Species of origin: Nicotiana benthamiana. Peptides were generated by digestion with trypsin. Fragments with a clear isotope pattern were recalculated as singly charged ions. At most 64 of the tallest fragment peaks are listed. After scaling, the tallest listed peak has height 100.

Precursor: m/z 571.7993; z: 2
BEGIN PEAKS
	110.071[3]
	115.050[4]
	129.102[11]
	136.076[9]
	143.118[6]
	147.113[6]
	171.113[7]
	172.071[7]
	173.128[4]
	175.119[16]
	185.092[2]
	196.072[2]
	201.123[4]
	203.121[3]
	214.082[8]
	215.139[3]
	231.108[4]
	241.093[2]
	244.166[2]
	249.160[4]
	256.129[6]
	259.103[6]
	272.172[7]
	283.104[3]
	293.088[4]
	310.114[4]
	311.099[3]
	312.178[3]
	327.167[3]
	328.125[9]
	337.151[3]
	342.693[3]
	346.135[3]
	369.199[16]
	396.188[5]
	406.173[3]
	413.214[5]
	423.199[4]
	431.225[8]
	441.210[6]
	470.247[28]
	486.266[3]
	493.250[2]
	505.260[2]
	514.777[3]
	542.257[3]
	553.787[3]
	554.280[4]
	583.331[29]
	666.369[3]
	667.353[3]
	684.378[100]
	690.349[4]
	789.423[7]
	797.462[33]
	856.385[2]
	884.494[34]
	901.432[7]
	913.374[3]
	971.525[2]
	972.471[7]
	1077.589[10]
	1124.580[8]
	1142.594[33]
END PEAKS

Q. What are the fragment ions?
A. 175.119: y1 +R; 312.178: y2 +H; 369.199: y3 +G; 470.247: y4 +T; 583.331: y5 +L; 684.378: y6 +T; 342.693: y6++; 797.462: y7 +I; 884.494: y8 +S; 971.525: y9 +S; 486.266: y9++; 514.777: y10++ +G; 115.050: b2 +GG; 172.071: b3 +G; 259.103: b4 +S; 346.135: b5 +S; 666.369: y6-H2O; 667.353: y6-NH3; 241.093: b4-H2O; 328.125: b5-H2O; 441.210: b6-H2O; 542.257: b7-H2O; 231.108: a4; 1142.594: p; 173.128: internal SI-CO; 201.123: internal SI; 215.139: internal IT; 110.071: immonium H

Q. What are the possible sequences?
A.
1) GGGSSITLTGHR, 99%

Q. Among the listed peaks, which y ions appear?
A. y1, y2, y3, y4, y5, y6, y7, y8, y9 and y10.